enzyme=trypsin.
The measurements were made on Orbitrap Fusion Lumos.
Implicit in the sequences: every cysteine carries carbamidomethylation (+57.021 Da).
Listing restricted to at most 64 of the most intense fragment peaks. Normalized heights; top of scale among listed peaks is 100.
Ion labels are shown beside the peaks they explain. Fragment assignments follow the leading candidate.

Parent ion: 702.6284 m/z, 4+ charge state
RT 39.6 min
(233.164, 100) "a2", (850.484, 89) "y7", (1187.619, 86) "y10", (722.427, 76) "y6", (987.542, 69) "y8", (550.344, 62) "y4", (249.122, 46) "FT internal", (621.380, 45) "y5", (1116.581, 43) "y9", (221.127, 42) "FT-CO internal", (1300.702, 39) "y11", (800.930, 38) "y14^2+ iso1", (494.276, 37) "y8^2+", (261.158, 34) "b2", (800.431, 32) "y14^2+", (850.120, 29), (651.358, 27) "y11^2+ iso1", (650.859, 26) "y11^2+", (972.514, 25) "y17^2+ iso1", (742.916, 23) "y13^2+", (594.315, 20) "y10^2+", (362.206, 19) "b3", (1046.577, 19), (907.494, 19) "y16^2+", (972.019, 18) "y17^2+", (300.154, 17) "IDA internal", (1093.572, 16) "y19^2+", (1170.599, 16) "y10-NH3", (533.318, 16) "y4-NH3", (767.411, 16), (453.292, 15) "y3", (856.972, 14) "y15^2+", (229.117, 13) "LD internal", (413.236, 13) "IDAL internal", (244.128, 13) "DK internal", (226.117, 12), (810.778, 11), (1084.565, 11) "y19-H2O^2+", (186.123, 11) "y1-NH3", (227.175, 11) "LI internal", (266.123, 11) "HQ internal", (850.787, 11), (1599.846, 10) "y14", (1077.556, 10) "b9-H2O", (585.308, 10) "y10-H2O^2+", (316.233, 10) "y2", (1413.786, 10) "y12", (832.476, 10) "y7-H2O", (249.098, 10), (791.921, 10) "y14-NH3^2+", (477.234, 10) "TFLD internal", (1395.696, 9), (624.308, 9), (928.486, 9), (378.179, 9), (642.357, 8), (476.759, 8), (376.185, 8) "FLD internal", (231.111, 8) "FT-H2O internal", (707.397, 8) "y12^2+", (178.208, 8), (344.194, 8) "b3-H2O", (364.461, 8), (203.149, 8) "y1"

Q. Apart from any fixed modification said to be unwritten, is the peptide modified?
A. Yes (dimethylation on R24).

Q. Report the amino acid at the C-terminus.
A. R, that is, arginine.

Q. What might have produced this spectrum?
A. IFTFLDKETIDALIAEHQTAPHLR(me2), very likely

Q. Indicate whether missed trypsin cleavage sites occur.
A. 1 missed, following K7.

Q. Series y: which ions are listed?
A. y1, y2, y3, y4, y5, y6, y7, y8, y9, y10, y11, y12, y13, y14, y15, y16, y17 and y19.